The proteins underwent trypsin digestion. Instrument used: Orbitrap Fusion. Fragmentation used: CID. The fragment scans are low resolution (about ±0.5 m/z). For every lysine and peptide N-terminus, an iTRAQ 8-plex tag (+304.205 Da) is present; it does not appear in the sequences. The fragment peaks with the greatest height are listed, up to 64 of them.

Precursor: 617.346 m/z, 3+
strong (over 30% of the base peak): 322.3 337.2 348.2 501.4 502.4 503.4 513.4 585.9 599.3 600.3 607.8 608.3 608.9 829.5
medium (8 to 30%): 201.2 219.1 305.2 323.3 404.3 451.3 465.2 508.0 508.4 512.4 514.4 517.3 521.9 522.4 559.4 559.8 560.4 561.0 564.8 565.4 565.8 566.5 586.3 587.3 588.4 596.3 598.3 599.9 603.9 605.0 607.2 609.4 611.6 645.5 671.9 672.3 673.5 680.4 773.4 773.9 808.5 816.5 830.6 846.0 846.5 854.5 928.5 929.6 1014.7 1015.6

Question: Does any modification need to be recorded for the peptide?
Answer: Negative.

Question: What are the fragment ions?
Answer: y(1) = 451.3; y(2) = 508.4; y(4) = 680.4; y(5) = 808.5; b(3)²⁺ = 337.2; b(5)²⁺ = 465.2; b(6)²⁺ = 521.9; b(7)²⁺ = 585.9; b(9)²⁺ = 671.9; a(3) = 645.5; precursor-H2O³⁺ = 611.6

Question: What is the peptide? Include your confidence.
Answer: RPDQQLQGDGK
Estimated probability: 0.95

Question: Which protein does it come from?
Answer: SERPINE1 mRNA-binding protein 1 (Serbp1, Q6AXS5), residues 112 to 122.

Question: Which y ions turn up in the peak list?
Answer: y1, y2, y4 and y5.